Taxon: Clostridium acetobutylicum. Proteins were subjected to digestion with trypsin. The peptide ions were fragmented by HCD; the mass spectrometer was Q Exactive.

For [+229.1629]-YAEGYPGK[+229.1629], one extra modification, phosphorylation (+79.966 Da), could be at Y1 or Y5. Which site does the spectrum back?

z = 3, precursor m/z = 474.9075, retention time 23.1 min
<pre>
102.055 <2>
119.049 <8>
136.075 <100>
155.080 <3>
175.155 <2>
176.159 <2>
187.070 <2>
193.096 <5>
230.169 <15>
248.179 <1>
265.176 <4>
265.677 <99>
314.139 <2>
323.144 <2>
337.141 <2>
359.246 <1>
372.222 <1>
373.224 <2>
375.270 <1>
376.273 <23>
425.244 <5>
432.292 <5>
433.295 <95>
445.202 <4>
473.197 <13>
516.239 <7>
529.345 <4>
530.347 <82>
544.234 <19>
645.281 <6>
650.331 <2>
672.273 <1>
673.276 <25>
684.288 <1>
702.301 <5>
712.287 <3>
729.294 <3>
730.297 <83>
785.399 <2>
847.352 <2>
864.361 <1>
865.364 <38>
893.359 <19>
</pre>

Checked against b2 at 544.234, b3 at 673.276 and b4 at 730.297: Y1 fits, no fit for Y5. Answer: Y1 ([+229.1629]-Y[+79.9663]AEGYPGK[+229.1629]).

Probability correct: 0.99
Labelled peaks: imm E = 102.055, imm Y = 136.075, internal-PG = 155.080, internal-EG = 187.070, whole tag = 230.169, y3^2 = 265.677, y1-NH3 = 359.246, y1 = 376.273, y2 = 433.295, a1 = 445.202, b1 = 473.197, a2 = 516.239, y3 = 530.347, b2 = 544.234, a3 = 645.281, b3 = 673.276, a4 = 702.301, b4-H2O = 712.287, b4 = 730.297, a5 = 865.364, b5 = 893.359